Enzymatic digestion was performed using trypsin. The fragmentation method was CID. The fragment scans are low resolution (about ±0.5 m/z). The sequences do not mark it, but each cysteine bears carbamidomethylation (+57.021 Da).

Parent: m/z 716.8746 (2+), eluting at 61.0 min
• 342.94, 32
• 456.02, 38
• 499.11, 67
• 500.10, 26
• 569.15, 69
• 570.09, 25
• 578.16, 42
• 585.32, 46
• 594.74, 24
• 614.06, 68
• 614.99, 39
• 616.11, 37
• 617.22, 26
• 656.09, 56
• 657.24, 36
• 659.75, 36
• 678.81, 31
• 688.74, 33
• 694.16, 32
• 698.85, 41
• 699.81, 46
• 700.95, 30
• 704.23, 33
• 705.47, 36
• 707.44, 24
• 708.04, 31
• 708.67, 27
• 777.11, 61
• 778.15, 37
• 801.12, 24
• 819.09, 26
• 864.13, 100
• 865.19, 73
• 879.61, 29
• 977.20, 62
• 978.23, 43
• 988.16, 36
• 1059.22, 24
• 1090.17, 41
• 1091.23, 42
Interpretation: DAGVLLSYDPNLR
Reliability: moderate
Other contenders: DAGVLISYDPNLR (very low); DAGVILSYDPNLR (very low)
These differ only by I and L, which have the same mass.
Explained peaks for the leading candidate:
• 342.94, 32 b_4+
• 456.02, 38 b_5+
• 499.11, 67 y_4+
• 500.10, 26 y_4+ isotope
• 569.15, 69 b_6+
• 570.09, 25 b_6+ isotope
• 578.16, 42 ?
• 585.32, 46 ?
• 594.74, 24 ?
• 614.06, 68 y_5+
• 614.99, 39 ?
• 616.11, 37 ?
• 617.22, 26 ?
• 656.09, 56 b_7+
• 657.24, 36 ?
• 659.75, 36 ?
• 678.81, 31 ?
• 688.74, 33 ?
• 694.16, 32 ?
• 698.85, 41 ?
• 699.81, 46 ?
• 700.95, 30 ?
• 704.23, 33 ?
• 705.47, 36 ?
• 707.44, 24 precursor-H2O++
• 708.04, 31 ?
• 708.67, 27 precursor-NH3++
• 777.11, 61 y_6+
• 778.15, 37 y_6+ isotope
• 801.12, 24 b_8-H2O+
• 819.09, 26 b_8+
• 864.13, 100 y_7+
• 865.19, 73 ?
• 879.61, 29 ?
• 977.20, 62 y_8+
• 978.23, 43 y_8+ isotope
• 988.16, 36 ?
• 1059.22, 24 ?
• 1090.17, 41 y_9+
• 1091.23, 42 ?